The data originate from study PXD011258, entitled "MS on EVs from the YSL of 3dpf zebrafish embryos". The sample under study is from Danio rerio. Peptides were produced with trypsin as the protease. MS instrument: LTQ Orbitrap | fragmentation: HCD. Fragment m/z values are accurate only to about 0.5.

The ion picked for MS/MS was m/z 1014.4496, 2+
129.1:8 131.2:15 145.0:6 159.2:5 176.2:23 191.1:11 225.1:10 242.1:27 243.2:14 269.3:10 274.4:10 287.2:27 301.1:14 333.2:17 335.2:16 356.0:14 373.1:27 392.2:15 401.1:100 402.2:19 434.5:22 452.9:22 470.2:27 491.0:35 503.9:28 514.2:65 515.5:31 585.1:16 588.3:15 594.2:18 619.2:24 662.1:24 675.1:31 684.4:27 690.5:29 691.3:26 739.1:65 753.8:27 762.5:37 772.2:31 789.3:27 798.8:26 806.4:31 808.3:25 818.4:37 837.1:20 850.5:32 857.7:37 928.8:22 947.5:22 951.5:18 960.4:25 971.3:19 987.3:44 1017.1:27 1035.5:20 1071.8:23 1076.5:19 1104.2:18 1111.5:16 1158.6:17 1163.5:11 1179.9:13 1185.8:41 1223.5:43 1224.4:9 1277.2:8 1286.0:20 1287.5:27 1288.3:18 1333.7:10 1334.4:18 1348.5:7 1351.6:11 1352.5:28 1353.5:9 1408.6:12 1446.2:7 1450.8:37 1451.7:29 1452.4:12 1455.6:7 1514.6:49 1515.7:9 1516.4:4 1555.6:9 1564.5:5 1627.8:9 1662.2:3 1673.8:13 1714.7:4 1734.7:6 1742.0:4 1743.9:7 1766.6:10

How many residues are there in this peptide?
Residue count: 17.

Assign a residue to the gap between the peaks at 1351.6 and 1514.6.
The separation is 163.0, consistent with tyrosine (Y) at residue mass 163.1.

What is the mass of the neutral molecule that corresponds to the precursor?
It is 2026.885 Da, since (m/z − 1.00728) × 2 gives that value.

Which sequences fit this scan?
[+57.0215]-TQNIYEM[+15.9949]QEAGAQGVC[+57.0215]R
Assignment confidence: high, 90%
Close rivals: none in contention

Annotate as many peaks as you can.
[(335.2, "y2"), (491.0, "y4"), (619.2, "y5"), (818.4, "y8"), (947.5, "y9"), (1351.6, "y12"), (1514.6, "y13"), (1627.8, "y14"), (159.2, "b1"), (287.2, "b2"), (401.1, "b3"), (514.2, "b4"), (806.4, "b6"), (789.3, "b6-NH3"), (131.2, "a1"), (373.1, "a3"), (402.2, "b3 13C"), (1515.7, "y13 13C")]